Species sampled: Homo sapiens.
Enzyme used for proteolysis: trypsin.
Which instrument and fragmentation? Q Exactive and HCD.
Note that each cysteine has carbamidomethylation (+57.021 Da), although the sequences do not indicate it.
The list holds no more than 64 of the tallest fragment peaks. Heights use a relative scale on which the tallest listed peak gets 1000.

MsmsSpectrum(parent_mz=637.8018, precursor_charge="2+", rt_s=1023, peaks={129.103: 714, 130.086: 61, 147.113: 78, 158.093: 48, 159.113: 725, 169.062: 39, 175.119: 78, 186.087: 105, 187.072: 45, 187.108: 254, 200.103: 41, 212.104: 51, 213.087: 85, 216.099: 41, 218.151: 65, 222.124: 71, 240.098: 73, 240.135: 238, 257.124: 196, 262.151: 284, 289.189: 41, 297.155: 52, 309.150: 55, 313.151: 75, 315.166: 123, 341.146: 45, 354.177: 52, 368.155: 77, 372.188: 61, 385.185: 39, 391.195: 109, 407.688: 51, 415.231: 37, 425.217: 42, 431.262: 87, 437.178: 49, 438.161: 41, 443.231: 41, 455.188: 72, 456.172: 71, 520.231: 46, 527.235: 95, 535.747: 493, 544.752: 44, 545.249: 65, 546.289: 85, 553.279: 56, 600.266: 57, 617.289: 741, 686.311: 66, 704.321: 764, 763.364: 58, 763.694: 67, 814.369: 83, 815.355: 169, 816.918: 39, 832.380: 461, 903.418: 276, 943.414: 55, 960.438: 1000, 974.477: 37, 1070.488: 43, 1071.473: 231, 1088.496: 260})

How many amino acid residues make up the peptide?
Its length is 12 residues.

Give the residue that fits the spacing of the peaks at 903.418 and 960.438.
A difference of 57.020 is observed; it matches glycine (G), residue mass 57.021.

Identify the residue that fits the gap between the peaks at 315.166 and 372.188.
The distance between the peaks is 57.022, which fits the residue mass of glycine (G), 57.021.

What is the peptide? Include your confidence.
SVQGAQSPEESR (prob. 99%)

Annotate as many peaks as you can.
960.438 y9, 704.321 y6, 617.289 y5, 159.113 a2, 535.747 y10-H2O 2+, 832.380 y7, 262.151 y2, 903.418 y8, 1088.496 y10, 187.108 b2, 1071.473 y10-NH3, 257.124 internal-QGA, 815.355 y7-NH3, 315.166 b3, 391.195 y3, 186.087 internal-QG, 814.369 y7-H2O, 175.119 y1, 313.151 internal-QSP, 686.311 y6-H2O, 372.188 b4, 600.266 y5-NH3, 553.279 b6-H2O, 943.414 y9-NH3, 354.177 b4-H2O, 297.155 b3-H2O, 407.688 y7-H2O 2+, 158.093 y1-NH3, 520.231 y4, 544.752 y10 2+, 1070.488 y10-H2O, 425.217 b5-H2O, 200.103 internal-AQ, 216.099 internal-QS, 385.185 internal-QGAQ

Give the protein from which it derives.
Phosphatidylinositol 4-phosphate 5-kinase-like protein 1 (PIP5KL1, Q5T9C9), residues 307 to 318.

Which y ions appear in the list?
y1, y2, y3, y4, y5, y6, y7, y8, y9 and y10.

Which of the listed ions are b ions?
b2, b3 and b4.

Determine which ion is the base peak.
The peak at m/z 960.438 comes from y9, that is, the last 9 residues (GAQSPEESR), charge 1+.